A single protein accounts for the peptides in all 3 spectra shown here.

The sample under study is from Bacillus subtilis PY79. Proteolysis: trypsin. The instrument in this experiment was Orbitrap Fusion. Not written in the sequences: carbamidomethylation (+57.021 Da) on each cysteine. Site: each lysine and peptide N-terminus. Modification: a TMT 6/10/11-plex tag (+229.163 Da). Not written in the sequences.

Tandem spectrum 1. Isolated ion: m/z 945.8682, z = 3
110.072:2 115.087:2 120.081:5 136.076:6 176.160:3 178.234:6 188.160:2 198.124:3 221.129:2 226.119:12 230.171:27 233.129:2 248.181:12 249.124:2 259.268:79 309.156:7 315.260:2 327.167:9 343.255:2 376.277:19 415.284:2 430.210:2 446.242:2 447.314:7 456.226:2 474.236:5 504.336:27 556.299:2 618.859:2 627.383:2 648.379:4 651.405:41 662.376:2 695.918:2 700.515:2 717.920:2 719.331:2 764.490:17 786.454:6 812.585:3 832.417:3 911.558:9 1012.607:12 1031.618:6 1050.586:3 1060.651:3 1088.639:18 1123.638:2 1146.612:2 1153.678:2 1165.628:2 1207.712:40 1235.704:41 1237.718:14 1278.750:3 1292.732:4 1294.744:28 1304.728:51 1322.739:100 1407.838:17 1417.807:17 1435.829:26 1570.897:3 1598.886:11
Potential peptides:
1. LKEDSGFSIYPQTFIFGAK, 0.99
Labelled peaks: F immonium (120.08) | Y immonium (136.08) | PQ-CO internal (198.12) | TF-CO internal (221.13) | PQ internal (226.12) | whole tag (230.17) | TF internal (249.12) | PQT-H2O internal (309.16) | a_1 (315.26) | PQT internal (327.17) | b_1 (343.26) | y_1 (376.28) | b_3^2 (415.28) | y_2 (447.31) | PQTF internal (474.24) | y_3 (504.34) | y_4 (651.41) | b_2 (700.52) | y_5 (764.49) | y_6 (911.56) | y_7 (1012.61) | b_5 (1031.62) | a_6 (1060.65) | b_6 (1088.64) | y_8-NH3 (1123.64) | a_7 (1207.71) | b_7 (1235.70) | y_9 (1237.72) | a_8 (1294.74) | b_8-H2O (1304.73) | b_8 (1322.74) | a_9 (1407.84) | b_9-H2O (1417.81) | b_9 (1435.83) | a_10 (1570.90) | b_10 (1598.89)

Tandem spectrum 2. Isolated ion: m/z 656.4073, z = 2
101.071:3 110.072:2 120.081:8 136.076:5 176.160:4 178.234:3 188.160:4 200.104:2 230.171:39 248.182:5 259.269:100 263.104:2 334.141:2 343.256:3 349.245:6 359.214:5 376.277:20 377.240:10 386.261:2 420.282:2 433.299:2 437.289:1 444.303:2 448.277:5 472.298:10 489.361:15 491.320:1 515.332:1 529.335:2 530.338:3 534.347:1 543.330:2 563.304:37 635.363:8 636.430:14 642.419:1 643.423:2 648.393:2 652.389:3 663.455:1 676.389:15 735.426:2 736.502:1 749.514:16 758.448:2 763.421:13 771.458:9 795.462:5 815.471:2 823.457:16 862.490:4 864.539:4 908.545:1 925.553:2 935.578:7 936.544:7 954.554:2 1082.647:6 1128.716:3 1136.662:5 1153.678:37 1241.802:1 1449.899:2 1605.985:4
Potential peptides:
1. FADLFLK, 0.99
Labelled peaks: F immonium (120.08) | whole tag (230.17) | a_1 (349.25) | y_1 (376.28) | b_1 (377.24) | a_2 (420.28) | b_2 (448.28) | y_2 (489.36) | b_3 (563.30) | y_3 (636.43) | a_4 (648.39) | b_4 (676.39) | y_4 (749.51) | a_5 (795.46) | b_5 (823.46) | y_5 (864.54) | a_6 (908.55) | y_6 (935.58) | b_6 (936.54)

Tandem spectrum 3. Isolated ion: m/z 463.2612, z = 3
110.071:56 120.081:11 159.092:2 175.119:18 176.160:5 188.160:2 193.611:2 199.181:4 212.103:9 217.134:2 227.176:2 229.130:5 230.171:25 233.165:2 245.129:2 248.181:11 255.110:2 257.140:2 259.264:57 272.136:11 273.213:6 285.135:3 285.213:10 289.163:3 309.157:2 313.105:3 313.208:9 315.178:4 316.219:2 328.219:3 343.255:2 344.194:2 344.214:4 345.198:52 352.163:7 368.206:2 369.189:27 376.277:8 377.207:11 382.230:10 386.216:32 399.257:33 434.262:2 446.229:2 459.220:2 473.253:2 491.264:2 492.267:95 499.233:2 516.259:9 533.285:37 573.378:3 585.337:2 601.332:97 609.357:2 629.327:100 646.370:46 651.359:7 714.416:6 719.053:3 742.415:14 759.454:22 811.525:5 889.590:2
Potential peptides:
1. DFHLLFPNR, 0.99
Labelled peaks: H immonium (110.07) | F immonium (120.08) | y_1 (175.12) | y_3^2 (193.61) | LL-CO internal (199.18) | PN internal (212.10) | FP-CO internal (217.13) | LL internal (227.18) | whole tag (230.17) | FP internal (245.13) | FH-CO internal (257.14) | y_2-NH3 (272.14) | FH internal (285.14) | y_2 (289.16) | y_5-NH3^2 (315.18) | b_1 (345.20) | y_3-H2O (368.21) | y_3-NH3 (369.19) | y_3 (386.22) | b_2 (492.27) | y_4-NH3 (516.26) | y_4 (533.29) | a_3 (601.33) | b_3 (629.33) | y_5 (646.37) | a_4 (714.42) | b_4 (742.42) | y_6 (759.45)

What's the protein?
Glycogen phosphorylase (glgP, P39123).

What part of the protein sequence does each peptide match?
FADLFLK (8-14), DFHLLFPNR (436-444), LKEDSGFSIYPQTFIFGAK (556-574).

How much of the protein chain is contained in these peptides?
Out of 798 residues, 35; that is 4%.